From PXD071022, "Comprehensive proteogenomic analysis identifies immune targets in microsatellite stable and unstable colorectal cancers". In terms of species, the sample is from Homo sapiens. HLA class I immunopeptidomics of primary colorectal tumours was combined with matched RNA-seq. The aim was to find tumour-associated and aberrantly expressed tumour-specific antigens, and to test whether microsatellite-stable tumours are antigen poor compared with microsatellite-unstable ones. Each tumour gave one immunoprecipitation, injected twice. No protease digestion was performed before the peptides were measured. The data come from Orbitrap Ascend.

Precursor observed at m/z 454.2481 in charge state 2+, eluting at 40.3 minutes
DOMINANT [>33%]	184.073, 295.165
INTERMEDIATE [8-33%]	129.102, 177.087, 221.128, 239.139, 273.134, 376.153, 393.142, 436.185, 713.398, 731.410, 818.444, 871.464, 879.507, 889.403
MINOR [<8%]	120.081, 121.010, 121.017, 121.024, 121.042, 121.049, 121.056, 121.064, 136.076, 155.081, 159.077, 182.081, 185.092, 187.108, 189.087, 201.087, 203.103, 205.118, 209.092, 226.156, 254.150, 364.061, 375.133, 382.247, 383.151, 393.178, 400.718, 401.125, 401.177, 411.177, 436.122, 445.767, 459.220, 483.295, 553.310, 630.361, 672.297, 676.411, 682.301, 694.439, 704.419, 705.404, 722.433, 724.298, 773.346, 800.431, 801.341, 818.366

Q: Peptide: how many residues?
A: Its length is 9 residues.

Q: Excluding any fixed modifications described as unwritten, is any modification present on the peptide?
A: No modifications to list.

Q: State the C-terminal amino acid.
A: Alanine, A.

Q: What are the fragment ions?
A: 177.087 y2 +SA, 226.156 b2 +KP, 382.247 b4 +GV, 483.295 b5 +T, 630.361 b6 +F, 731.410 b7 +T, 818.444 b8 +S, 159.077 y2-H2O, 713.398 b7-H2O, 800.431 b8-H2O, 400.718 b8-H2O^2, 120.081 immonium F

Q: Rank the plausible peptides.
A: KPGVTFTSA
How sure: near certain

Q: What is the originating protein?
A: (E3-independent) E2 ubiquitin-conjugating enzyme (UBE2O, Q9C0C9), residues 916 to 924.

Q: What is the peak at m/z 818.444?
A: The signal at m/z 818.444 is annotated b8: the first 8 residues (KPGVTFTS), charge 1+.